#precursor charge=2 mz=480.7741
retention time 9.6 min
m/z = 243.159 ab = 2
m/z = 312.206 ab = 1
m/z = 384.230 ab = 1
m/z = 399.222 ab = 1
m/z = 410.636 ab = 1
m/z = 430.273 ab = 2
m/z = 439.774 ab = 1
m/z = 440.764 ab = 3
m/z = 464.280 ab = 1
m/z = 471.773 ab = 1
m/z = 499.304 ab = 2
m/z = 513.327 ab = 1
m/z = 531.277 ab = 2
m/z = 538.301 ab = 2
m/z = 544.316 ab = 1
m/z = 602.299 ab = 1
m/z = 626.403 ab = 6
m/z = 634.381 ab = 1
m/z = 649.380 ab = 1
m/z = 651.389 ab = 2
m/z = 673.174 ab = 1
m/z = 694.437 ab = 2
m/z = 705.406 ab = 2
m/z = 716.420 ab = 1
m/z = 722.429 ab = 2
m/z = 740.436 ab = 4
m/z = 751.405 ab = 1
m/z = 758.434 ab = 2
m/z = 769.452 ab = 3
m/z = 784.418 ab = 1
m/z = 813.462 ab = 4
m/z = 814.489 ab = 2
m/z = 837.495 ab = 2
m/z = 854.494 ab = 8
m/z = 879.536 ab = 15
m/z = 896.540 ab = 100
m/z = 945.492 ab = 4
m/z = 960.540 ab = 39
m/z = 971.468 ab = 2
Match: RNLM[Oxidation]ALAR
Estimated confidence: 0.90
Mods: oxidation on M4
Monoisotopic mass: 959.5335 Da
Precursor error: +0.2 ppm
Cleavages seen: 3 of 7
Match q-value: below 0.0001
Protein's organism: Homo sapiens
Observed mass: 959.534 Da
Order not fixed by the main ion series: R1-L3, L6-R8
Peak identities: 243.159 [a2], 384.230 [b3], 430.273 [y4], 471.773 [precursor-H2O^2], 531.277 [b4], 602.299 [b5], 626.403 [y6-CH4SO], 651.389 [b6-CH4SO], 722.429 [b7-CH4SO], 740.436 [y7-CH4SO], 960.540 [precursor]

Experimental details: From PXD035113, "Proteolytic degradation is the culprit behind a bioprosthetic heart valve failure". This one is from Homo sapiens. Digestion protease: trypsin. Run on maXis.